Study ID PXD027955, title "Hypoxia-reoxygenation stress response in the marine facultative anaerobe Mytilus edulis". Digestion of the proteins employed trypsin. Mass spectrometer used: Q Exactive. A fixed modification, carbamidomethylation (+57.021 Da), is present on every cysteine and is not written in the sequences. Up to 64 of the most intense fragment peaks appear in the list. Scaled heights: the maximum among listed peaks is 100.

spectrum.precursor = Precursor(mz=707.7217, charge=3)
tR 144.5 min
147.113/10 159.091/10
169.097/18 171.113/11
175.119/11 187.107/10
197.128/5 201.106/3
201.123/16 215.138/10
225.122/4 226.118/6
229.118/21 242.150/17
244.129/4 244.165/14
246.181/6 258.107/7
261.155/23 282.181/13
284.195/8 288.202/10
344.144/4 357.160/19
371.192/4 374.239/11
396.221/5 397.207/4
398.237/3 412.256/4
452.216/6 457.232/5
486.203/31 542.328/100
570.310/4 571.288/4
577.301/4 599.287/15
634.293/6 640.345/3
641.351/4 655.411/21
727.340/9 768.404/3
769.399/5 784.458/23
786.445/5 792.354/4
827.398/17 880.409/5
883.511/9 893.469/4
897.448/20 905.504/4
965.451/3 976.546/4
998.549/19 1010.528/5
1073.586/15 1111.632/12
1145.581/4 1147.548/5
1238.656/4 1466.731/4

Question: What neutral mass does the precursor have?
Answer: Evaluating 3 × (m/z − 1.00728) gives 2120.143 Da.

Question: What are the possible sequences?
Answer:
1. AVLQPMQEILDVEIPAINK, 99%

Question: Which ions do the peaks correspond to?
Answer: y1 (147.113); int PA (169.097); b2 (171.113); int LD-CO (201.123); int QP (226.118); int LD (229.118); int LQ (242.150); y2-NH3 (244.129); int QE (258.107); y2 (261.155); int IPA (282.181); b3 (284.195); int DVE (344.144); int QPM (357.160); int QEI (371.192); y3 (374.239); int PAIN (396.221); b4 (412.256); int PMQE (486.203); y5 (542.328); int PMQEI (599.287); b6 (640.345); y6 (655.411); b7 (768.404); y7 (784.458); b8 (897.448); y9 (998.549); b9 (1010.528); y10 (1111.632)

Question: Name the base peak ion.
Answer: m/z 542.328 is assigned as y5, that is, the last 5 residues (PAINK), charge 1+.

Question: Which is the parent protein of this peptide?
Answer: ARHGAP44 (MEDL_34621, A0A8S3SK59), residues 124 to 142 (not unique: other genes encoding it, 1).

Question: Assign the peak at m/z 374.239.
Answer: The peak at m/z 374.239 is assigned to y3, which represents the last 3 residues (INK), charge 1+.

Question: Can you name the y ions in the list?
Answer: y1, y2, y3, y5, y6, y7, y9 and y10.